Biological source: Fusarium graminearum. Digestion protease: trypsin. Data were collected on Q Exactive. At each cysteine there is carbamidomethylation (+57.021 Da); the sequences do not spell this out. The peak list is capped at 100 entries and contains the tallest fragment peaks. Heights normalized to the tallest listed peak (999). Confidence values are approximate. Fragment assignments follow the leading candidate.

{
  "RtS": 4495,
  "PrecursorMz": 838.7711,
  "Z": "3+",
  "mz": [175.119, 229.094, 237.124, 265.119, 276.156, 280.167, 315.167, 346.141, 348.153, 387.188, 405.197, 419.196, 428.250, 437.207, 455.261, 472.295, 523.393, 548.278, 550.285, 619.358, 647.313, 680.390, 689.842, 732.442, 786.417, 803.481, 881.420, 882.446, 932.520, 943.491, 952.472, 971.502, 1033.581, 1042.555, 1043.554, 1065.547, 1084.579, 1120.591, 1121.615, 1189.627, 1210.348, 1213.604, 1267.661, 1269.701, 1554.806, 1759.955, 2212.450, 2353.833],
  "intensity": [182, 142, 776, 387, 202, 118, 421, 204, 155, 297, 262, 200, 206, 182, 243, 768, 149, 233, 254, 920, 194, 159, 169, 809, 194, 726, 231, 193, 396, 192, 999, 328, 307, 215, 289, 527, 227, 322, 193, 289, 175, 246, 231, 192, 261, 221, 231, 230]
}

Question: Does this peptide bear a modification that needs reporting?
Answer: Nope.

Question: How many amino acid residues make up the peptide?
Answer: 22 residues long.

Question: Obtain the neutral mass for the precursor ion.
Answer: Take the m/z, subtract 1.00728, multiply what remains by 3, and you get 2513.291 Da.

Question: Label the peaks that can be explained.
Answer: 175.119 y1+, 472.295 y4+, 619.358 y5+, 732.442 y6+, 803.481 y7+, 932.520 y8+, 1033.581 y9+, 1120.591 y10+, 1267.661 y11+, 315.167 b3+, 428.250 b4+, 971.502 b9+, 455.261 y4-NH3+

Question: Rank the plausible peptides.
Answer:
1) ISNLINCGVYLFSTEAIFPSIR (confidence 0.99)

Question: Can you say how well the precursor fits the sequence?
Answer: Theory gives m/z 838.7736; the error is then -2.9 ppm.

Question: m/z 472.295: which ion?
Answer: The signal at m/z 472.295 corresponds to y4+, namely the last 4 residues (PSIR), charge 1+.

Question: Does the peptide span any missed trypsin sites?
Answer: None were missed.

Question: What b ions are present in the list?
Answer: b3, b4 and b9.